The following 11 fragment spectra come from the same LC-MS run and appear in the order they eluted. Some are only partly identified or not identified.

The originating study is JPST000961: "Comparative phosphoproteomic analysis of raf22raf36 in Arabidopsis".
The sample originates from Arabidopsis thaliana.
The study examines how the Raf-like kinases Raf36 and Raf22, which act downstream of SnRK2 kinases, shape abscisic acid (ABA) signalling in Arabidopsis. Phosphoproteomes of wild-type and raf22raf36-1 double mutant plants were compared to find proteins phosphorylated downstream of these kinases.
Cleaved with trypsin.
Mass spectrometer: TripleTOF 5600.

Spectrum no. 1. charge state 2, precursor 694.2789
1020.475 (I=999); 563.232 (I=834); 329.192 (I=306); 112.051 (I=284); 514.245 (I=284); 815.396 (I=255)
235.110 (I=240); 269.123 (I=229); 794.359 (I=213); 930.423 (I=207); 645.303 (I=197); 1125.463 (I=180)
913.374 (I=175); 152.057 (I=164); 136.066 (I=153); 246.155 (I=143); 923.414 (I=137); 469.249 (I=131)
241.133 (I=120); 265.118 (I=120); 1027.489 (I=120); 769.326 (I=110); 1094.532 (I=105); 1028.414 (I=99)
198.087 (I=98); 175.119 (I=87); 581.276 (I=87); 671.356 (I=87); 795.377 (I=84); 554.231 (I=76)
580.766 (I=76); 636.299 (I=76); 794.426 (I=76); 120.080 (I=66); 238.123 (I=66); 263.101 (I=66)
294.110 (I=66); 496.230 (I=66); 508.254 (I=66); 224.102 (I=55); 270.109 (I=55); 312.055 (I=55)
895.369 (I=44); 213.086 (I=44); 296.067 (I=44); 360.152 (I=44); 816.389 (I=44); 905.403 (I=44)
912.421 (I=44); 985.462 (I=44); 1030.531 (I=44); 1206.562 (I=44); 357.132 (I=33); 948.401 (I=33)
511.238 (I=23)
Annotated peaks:
| m/z | ion |
|---|---|
| 175.119 | y1 +R |
| 329.192 | y3 +PG |
| 769.326 | y7 |
| 913.374 | y9 +GS |
| 1028.414 | y10 +D |
| 1125.463 | y11 +P |
| 563.232 | y11++ |
| 263.101 | b2 +DF |
| 360.152 | b3 +P |
| 469.249 | y5-H3PO4 |
| 671.356 | y7-H3PO4 |
| 815.396 | y9-H3PO4 |
| 895.369 | y9-H2O |
| 930.423 | y10-H3PO4 |
| 1027.489 | y11-H3PO4 |
| 514.245 | y11-H3PO4++ |
| 554.231 | y11-H2O++ |
| 235.110 | a2 |
| 645.303 | p-H3PO4++ |
| 213.086 | int(PD) |
| 270.109 | int(PDG) |
| 120.080 | imm F |
Peptide call: DFPDGSTTAS[Phospho]PGR (fairly confident, 95%)
Modifications: phosphorylation on S10; Backbone bonds with an ion: 6 of 12

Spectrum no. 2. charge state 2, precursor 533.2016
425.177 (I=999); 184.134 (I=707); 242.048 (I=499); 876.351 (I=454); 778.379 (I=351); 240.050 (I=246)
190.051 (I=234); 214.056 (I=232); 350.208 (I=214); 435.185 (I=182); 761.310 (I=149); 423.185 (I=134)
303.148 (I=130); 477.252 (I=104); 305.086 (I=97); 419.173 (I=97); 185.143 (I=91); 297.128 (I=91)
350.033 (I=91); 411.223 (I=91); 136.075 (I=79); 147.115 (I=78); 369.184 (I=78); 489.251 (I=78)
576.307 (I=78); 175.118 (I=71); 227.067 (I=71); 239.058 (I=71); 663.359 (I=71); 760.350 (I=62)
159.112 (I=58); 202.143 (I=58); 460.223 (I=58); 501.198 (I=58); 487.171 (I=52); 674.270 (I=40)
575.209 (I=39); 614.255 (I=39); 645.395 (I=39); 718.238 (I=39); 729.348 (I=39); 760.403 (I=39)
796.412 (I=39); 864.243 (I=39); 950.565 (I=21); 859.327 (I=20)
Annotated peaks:
| m/z | ion |
|---|---|
| 147.115 | y1 +K |
| 761.310 | y6 |
| 876.351 | y7 +D |
| 190.051 | b1 +[Acetyl]-M[Oxidation] |
| 305.086 | b2 +D |
| 477.252 | y4-H3PO4 |
| 576.307 | y5-H3PO4 |
| 663.359 | y6-H3PO4 |
| 778.379 | y7-H3PO4 |
| 859.327 | y7-NH3 |
Peptide call: [Acetyl]-M[Oxidation]DSVNS[Phospho]FK (leaning, 80%)

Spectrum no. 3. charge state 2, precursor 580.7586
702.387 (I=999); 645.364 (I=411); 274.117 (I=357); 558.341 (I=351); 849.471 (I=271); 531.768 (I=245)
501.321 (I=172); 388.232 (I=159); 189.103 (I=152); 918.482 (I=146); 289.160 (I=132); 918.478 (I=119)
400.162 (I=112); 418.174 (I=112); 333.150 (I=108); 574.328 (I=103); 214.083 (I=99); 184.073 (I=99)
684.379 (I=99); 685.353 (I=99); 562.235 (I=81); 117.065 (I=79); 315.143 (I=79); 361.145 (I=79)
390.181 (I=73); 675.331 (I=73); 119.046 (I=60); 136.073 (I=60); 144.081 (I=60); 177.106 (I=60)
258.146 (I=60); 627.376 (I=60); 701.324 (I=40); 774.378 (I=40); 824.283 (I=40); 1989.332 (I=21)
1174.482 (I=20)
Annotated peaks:
| m/z | ion |
|---|---|
| 289.160 | y2 +NR |
| 388.232 | y3 +V |
| 501.321 | y4 +L |
| 558.341 | y5 +G |
| 645.364 | y6 +S |
| 702.387 | y7 +G |
| 849.471 | y8 +F |
| 684.379 | y7-H2O |
| 685.353 | y7-NH3 |
| 918.478 | y9-H3PO4 |
| 214.083 | b3-H3PO4 |
| 361.145 | b4-H3PO4 |
| 418.174 | b5-H3PO4 |
| 562.235 | b7-H3PO4 |
| 774.378 | b9-H3PO4 |
| 117.065 | a2 |
| 531.768 | p-H3PO4++ |
| 258.146 | int(SGL) |
Peptide call: SGS[Phospho]FGSGLVNR (fairly confident, 95%)
Modifications: phosphorylation on S3; Backbone bonds with an ion: 7 of 10

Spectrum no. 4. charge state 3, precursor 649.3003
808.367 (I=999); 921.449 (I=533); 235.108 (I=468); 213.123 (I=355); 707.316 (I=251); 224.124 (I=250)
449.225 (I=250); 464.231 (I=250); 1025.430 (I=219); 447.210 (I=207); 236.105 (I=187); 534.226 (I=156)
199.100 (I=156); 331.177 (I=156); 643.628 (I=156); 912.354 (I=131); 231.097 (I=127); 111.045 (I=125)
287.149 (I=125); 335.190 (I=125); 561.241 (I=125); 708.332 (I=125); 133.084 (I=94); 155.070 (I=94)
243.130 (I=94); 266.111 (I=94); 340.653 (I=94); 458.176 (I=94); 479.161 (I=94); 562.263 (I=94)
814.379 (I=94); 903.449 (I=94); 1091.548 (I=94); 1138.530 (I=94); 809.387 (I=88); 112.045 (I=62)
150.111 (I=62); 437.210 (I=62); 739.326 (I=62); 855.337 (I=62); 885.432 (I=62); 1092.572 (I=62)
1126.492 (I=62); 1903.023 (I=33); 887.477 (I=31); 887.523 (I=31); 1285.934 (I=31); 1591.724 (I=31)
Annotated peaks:
| m/z | ion |
|---|---|
| 335.190 | y3 +TSK |
| 707.316 | y6 +EEN |
| 808.367 | y7 +T |
| 921.449 | y8 +L |
| 1091.548 | y10 +GL |
| 855.337 | b7 |
| 912.354 | b8 +G |
| 1025.430 | b9 +L |
| 1138.530 | b10 +L |
| 561.241 | y5-NH3 |
| 903.449 | y8-H2O |
| 213.123 | b2-NH3 |
| 814.379 | b8-H3PO4 |
| 464.231 | b9-H3PO4++ |
| 643.628 | p-NH3+++ |
| 231.097 | int(TE) |
Peptide call: TKDS[Phospho]PVM[Oxidation]GLLTEENTSK (leaning, 75%); else T[Phospho]KDSPVM[Oxidation]GLLTEENTSK (doubtful, 15%)

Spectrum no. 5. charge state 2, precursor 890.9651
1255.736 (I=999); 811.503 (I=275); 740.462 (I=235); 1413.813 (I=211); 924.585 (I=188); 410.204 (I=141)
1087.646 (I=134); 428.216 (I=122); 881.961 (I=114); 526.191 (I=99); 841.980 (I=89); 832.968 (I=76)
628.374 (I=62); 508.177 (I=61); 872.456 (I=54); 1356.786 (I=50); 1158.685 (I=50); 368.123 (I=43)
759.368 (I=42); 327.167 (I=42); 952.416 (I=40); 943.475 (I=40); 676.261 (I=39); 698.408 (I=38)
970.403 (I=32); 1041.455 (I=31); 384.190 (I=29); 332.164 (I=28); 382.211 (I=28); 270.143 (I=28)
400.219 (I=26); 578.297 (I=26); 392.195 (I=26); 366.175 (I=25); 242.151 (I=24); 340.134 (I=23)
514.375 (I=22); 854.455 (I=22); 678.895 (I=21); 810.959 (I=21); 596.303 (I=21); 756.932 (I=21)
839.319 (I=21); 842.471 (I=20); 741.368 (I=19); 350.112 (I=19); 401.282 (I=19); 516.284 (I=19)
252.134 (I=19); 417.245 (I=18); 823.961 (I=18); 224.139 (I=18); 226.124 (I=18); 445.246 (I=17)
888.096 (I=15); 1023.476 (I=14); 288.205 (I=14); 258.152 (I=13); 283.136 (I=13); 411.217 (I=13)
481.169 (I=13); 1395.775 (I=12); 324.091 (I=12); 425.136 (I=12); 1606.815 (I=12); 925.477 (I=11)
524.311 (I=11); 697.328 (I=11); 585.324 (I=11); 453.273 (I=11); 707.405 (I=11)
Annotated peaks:
| m/z | ion |
|---|---|
| 288.205 | y2 +LR |
| 401.282 | y3 +L |
| 514.375 | y4 +I |
| 740.462 | y6 +PE |
| 811.503 | y7 +A |
| 924.585 | y8 +I |
| 1087.646 | y9 +Y |
| 1158.685 | y10 +A |
| 1255.736 | y11 +P |
| 628.374 | y11++ |
| 1356.786 | y12 +T |
| 678.895 | y12++ |
| 1413.813 | y13 +G |
| 707.405 | y13++ |
| 756.932 | y14++ +V |
| 368.123 | b3 +S[Phospho]TV |
| 425.136 | b4 +G |
| 526.191 | b5 +T |
| 1041.455 | b10 |
| 1606.815 | b15 |
| 698.408 | y13-H2O++ |
| 270.143 | b3-H3PO4 |
| 350.112 | b3-H2O |
| 327.167 | b4-H3PO4 |
| 428.216 | b5-H3PO4 |
| 508.177 | b5-H2O |
| 596.303 | b7-H3PO4 |
| 676.261 | b7-H2O |
| 759.368 | b8-H3PO4 |
| 839.319 | b8-H2O |
| 872.456 | b9-H3PO4 |
| 952.416 | b9-H2O |
| 943.475 | b10-H3PO4 |
| 841.980 | p-H3PO4++ |
| 881.961 | p-H2O++ |
| 445.246 | int(PAYI) |
| 516.284 | int(PAYIA) |
Peptide call: S[Phospho]TVGTPAYIAPEILLR (leaning, 70%); else ST[Phospho]VGTPAYIAPEILLR (doubtful, 30%)

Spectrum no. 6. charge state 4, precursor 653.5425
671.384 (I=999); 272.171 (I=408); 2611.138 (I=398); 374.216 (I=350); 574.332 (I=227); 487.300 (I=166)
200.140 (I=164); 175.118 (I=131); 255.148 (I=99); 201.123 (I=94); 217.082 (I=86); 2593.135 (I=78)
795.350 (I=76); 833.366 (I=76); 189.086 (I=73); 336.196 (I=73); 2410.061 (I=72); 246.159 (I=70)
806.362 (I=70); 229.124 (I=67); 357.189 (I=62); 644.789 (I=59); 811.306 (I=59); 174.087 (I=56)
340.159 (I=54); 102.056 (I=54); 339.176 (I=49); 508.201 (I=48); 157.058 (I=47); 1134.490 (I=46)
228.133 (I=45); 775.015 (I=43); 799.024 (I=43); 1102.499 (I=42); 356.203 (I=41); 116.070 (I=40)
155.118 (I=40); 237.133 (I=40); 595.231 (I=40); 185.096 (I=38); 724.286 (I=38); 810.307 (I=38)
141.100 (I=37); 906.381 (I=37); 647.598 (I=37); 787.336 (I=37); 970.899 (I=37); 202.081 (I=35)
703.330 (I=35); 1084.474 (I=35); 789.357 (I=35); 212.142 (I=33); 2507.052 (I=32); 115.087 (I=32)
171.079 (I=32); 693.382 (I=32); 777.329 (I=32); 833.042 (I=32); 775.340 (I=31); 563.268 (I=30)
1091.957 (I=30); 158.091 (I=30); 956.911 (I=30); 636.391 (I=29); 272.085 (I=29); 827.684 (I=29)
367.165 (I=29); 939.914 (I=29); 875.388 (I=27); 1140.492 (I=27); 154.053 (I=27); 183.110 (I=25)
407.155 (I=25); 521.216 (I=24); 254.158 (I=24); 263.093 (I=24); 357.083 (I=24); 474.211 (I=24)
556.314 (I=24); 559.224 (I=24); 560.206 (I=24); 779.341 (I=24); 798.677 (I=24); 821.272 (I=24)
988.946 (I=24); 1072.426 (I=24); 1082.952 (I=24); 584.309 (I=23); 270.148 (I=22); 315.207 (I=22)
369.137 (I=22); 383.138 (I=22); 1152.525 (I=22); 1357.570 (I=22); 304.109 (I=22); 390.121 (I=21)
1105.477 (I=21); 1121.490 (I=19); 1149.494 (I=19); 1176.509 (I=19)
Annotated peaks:
| m/z | ion |
|---|---|
| 175.118 | y1 +R |
| 906.381 | y15++ |
| 970.899 | y16++ +E |
| 647.598 | y16+++ |
| 795.350 | y20+++ |
| 228.133 | b2 +VQ |
| 556.314 | b5 +NLT |
| 158.091 | y1-NH3 |
| 1072.426 | b19-NH3++ |
| 200.140 | a2 |
| 2611.138 | p |
Peptide call: VQNLTDEM[Oxidation]KINDDSDEPEAFER (tentative, 60%)

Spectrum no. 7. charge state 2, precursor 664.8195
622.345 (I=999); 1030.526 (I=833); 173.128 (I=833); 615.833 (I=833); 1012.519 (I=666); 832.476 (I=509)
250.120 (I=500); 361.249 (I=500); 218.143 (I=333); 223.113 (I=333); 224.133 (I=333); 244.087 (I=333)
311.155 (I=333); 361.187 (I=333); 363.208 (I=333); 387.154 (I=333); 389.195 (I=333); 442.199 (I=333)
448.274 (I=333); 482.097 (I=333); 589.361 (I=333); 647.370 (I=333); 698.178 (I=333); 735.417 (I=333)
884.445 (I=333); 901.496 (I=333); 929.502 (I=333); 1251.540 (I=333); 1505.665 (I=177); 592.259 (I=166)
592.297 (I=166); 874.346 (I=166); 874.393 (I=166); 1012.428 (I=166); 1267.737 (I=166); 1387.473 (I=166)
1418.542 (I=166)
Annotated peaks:
| m/z | ion |
|---|---|
| 361.249 | y3 +TLK |
| 448.274 | y4 +S |
| 622.345 | y6 +SS |
| 735.417 | y7 +L |
| 832.476 | y8 +P |
| 901.496 | y9-H3PO4 |
| 1030.526 | y10-H3PO4 |
| 173.128 | a2 |
| 615.833 | p-H3PO4++ |
Peptide call: SIES[Phospho]PLSSSTLK (fairly confident, 95%)
Modifications: phosphorylation on S4; Backbone bonds with an ion: 5 of 11

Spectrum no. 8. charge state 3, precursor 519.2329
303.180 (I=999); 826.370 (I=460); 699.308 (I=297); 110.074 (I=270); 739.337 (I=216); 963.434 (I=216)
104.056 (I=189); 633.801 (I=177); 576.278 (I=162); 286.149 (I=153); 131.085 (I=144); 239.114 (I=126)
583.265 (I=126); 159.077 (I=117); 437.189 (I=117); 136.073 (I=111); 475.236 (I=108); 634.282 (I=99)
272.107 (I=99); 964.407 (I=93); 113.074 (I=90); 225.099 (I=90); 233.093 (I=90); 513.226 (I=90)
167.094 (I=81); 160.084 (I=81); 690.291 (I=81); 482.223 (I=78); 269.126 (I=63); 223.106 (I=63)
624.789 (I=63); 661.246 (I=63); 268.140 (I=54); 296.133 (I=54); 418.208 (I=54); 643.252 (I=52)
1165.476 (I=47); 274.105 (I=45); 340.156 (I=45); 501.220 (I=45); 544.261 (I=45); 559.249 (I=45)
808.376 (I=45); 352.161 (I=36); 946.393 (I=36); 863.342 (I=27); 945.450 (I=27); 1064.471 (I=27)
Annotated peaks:
| m/z | ion |
|---|---|
| 303.180 | y2 +QR |
| 418.208 | y3 +D |
| 475.236 | y4 +G |
| 576.278 | y5 +T |
| 739.337 | y6 +Y |
| 826.370 | y7 +S |
| 963.434 | y8 +H |
| 482.223 | y8++ |
| 1064.471 | y9 +T |
| 583.265 | y10++ +T |
| 633.801 | y11++ +T |
| 699.308 | y12++ +M |
| 159.077 | b2 +GT |
| 286.149 | y2-NH3 |
| 559.249 | y5-NH3 |
| 808.376 | y7-H2O |
| 946.393 | y8-NH3 |
| 624.789 | y11-H2O++ |
| 690.291 | y12-H2O++ |
| 272.107 | b3-H2O |
| 513.226 | p-H2O+++ |
| 225.099 | int(HS) |
| 239.114 | int(TH) |
| 274.105 | int(TGD) |
| 104.056 | imm M |
| 110.074 | imm H |
Peptide call: GTMTTTHSYTGDQR (confident, 99%)
Modifications: none; Backbone bonds with an ion: 11 of 13

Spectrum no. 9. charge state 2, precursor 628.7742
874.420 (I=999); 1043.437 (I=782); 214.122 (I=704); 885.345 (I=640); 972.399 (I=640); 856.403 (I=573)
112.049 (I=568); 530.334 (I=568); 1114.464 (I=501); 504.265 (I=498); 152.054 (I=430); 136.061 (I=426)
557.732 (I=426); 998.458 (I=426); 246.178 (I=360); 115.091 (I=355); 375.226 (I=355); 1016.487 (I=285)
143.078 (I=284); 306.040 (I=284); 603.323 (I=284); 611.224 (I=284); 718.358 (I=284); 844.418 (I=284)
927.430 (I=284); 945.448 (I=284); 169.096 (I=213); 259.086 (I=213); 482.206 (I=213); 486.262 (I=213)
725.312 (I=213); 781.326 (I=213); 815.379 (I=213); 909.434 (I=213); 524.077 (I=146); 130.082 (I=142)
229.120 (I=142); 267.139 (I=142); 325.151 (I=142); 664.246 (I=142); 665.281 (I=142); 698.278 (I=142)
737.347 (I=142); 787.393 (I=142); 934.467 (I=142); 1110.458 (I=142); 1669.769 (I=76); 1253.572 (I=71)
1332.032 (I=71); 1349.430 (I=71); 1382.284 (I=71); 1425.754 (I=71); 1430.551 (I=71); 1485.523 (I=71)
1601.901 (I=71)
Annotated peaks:
| m/z | ion |
|---|---|
| 246.178 | y2 +VK |
| 375.226 | y3 +E |
| 504.265 | y4 +E |
| 603.323 | y5 +V |
| 718.358 | y6 +D |
| 885.345 | y7 +S[Phospho] |
| 972.399 | y8 +S |
| 1043.437 | y9 +A |
| 1114.464 | y10 +A |
| 557.732 | y10++ |
| 214.122 | b3 +AAA |
| 486.262 | y4-H2O |
| 787.393 | y7-H3PO4 |
| 874.420 | y8-H3PO4 |
| 945.448 | y9-H3PO4 |
| 1016.487 | y10-H3PO4 |
Peptide call: AAAASS[Phospho]DVEEVK (fairly confident, 95%); else AAAAS[Phospho]SDVEEVK (doubtful, 5%)
Modifications: phosphorylation on S6; Backbone bonds with an ion: 9 of 11

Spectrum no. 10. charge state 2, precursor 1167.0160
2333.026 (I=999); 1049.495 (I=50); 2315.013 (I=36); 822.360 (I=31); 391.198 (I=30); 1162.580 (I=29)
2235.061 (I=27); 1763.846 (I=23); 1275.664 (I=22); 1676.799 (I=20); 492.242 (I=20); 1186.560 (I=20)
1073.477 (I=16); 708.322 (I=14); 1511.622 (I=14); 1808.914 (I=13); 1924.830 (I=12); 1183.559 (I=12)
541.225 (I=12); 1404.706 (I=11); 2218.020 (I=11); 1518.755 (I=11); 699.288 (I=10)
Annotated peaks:
| m/z | ion |
|---|---|
| 391.198 | y3 +PM[Oxidation]K |
| 492.242 | y4 +T |
| 708.322 | y6 +SE |
| 822.360 | y7 +N |
| 1049.495 | y9 +NI |
| 1162.580 | y10 +L |
| 1275.664 | y11 +L |
| 1404.706 | y12 +E |
| 1518.755 | y13 +N |
| 1676.799 | y15 +GT |
| 1763.846 | y16 +S |
| 1073.477 | b11-H3PO4 |
| 1186.560 | b12-H3PO4 |
| 1924.830 | b18-H2O |
| 2333.026 | p |
Peptide call: S[Phospho]SDSLSGTNELLNINSETPM[Oxidation]K (tentative, 45%); else SS[Phospho]DSLSGTNELLNINSETPM[Oxidation]K (doubtful, 25%); else SSDS[Phospho]LSGTNELLNINSETPM[Oxidation]K (doubtful, 25%)

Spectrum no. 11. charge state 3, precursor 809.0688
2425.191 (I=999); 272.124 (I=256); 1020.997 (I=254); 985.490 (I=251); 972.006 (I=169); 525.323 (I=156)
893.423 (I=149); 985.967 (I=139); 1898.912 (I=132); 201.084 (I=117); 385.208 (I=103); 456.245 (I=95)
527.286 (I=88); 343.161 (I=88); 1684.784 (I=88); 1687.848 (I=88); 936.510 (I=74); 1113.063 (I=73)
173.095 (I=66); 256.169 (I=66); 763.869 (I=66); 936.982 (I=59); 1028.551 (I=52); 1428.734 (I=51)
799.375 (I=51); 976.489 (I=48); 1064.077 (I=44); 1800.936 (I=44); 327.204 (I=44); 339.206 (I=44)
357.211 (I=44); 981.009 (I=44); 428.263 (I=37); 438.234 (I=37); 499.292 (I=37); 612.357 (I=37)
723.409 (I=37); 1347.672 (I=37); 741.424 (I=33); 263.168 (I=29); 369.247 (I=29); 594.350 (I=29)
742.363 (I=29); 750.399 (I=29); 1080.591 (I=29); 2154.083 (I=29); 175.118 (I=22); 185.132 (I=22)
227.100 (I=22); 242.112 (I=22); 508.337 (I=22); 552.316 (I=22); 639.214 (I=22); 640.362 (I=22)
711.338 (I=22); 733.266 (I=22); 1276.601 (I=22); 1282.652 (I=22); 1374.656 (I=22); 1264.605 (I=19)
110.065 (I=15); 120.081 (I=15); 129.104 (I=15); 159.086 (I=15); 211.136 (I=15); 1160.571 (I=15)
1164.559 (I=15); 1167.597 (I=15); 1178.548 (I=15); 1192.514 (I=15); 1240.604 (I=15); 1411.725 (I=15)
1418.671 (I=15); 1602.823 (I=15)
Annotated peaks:
| m/z | ion |
|---|---|
| 175.118 | y1 +R |
| 525.323 | y4 +PPR |
| 263.168 | y4++ |
| 612.357 | y5 +S |
| 1178.548 | y10 |
| 763.869 | y13++ +FNS |
| 799.375 | y14++ +A |
| 1684.784 | y15 +S |
| 893.423 | y16++ +T |
| 1898.912 | y17 +L |
| 985.490 | y18++ +A |
| 1020.997 | y19++ +A |
| 2154.083 | y20 +L |
| 1113.063 | y21++ +A |
| 201.084 | b2 +AE |
| 272.124 | b3 +A |
| 385.208 | b4 +L |
| 456.245 | b5 +A |
| 527.286 | b6 +A |
| 640.362 | b7 +L |
| 741.424 | b8 +T |
| 594.350 | y5-H2O |
| 1080.591 | y10-H3PO4 |
| 1160.571 | y10-H2O |
| 1428.734 | y13-H3PO4 |
| 750.399 | y14-H3PO4++ |
| 1687.848 | y16-H3PO4 |
| 1800.936 | y17-H3PO4 |
| 976.489 | y18-H2O++ |
| 972.006 | y19-H3PO4++ |
| 1064.077 | y21-H3PO4++ |
| 438.234 | b5-H2O |
| 723.409 | b8-H2O |
| 1028.551 | b11-H2O |
| 173.095 | a2 |
| 357.211 | a4 |
| 2425.191 | p |
| 327.204 | int(ALAA) |
| 369.247 | int(LAAL) |
| 120.081 | imm F |
Peptide call: AEALAALTSAFNSS[Phospho]PSSKSPPRR (tentative, 40%); else AEALAALTSAFNSSPSSKS[Phospho]PPRR (doubtful, 25%); else AEALAALTSAFNSSPSS[Phospho]KSPPRR (doubtful, 15%); else AEALAALTSAFNSSPS[Phospho]SKSPPRR (doubtful, 15%)